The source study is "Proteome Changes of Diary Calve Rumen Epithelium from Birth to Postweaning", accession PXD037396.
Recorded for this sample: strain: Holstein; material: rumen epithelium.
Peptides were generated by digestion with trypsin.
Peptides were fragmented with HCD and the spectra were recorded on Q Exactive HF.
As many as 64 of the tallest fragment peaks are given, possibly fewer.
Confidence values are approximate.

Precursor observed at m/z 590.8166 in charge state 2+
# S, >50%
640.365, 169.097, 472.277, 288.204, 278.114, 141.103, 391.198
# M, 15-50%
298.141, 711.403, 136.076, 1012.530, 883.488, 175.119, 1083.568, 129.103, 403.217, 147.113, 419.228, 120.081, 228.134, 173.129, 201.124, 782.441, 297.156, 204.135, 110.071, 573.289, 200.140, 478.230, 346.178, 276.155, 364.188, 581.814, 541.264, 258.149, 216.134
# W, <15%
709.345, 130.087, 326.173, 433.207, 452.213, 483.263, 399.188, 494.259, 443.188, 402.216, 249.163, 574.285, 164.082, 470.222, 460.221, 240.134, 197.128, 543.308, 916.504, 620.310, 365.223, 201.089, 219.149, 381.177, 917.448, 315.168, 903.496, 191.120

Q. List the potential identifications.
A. PAETAAPAPVEK - 99%

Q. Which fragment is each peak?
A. 129.103 = y1-H2O; 130.087 = y1-NH3; 141.103 = a2; 147.113 = y1; 169.097 = b2; 197.128 = int(PV); 201.089 = int(AE); 240.134 = int(AAP); 258.149 = y2-H2O; 276.155 = y2; 298.141 = b3; 326.173 = int(PVE); 381.177 = b4-H2O; 399.188 = b4; 452.213 = b5-H2O; 470.222 = b5; 472.277 = y4; 494.259 = int(PAPVE); 541.264 = b6; 543.308 = y5; 581.814 = precursor-H2O 2+; 620.310 = b7-H2O; 640.365 = y6; 709.345 = b8; 711.403 = y7; 782.441 = y8; 883.488 = y9; 1012.530 = y10; 1083.568 = y11

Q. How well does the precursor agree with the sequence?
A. Error +4.3 ppm vs. calculated m/z 590.8141.